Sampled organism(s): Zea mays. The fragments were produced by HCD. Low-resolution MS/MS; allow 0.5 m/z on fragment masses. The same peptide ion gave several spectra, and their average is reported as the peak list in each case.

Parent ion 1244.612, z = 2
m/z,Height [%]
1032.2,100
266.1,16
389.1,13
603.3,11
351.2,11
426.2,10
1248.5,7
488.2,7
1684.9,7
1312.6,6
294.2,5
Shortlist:
* QPLSPPALSGDLGTFMSWVDDVR (confidence 45%)
* QPLSPPALSGDLGTFM(ox)AWVDDVR (confidence 15%)
More than one peptide fits the precursor and some of the fragments.
Peak labels (first sequence):
  1032.2 y19++
  389.1 y3+
  603.3 y5+ or b6-NH3+
  426.2 b4+
  1684.9 y15+
  1312.6 y11+